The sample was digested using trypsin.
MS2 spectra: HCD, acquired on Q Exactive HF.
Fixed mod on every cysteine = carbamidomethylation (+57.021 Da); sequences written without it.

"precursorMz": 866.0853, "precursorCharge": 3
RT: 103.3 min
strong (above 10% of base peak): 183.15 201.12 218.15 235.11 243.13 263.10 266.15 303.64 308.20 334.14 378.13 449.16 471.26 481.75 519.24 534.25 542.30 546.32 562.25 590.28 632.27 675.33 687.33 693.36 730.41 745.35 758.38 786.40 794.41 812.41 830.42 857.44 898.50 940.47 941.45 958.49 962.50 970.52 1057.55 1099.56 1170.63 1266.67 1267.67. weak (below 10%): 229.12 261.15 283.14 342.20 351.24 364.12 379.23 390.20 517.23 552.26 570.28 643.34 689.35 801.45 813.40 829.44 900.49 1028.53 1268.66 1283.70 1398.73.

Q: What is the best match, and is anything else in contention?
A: APPIYTDVLEFDDGTPATM[+15.9949]SQIAK (99%)

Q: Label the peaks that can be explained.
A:
y2-NH3	201.12
y2	218.15
b3	266.15
int. PPI	308.20
int. VLE	342.20
a4	351.24
int. FDD	378.13
b4	379.23
int. PPIY	471.26
y9++	481.75
b5	542.30
y5	546.32
int. PIYTD	590.28
int. PATM[+15.9949]SQ	632.27
b6	643.34
int. PPIYTD	687.33
int. PIYTDV	689.35
y6	693.36
y7-CH4SO	730.41
y7	794.41
y8-CH4SO	801.45
a8	829.44
b8	857.44
y9-CH4SO	898.50
y9	962.50
b9	970.52
b10	1099.56

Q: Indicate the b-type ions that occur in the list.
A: b3, b4, b5, b6, b8, b9 and b10.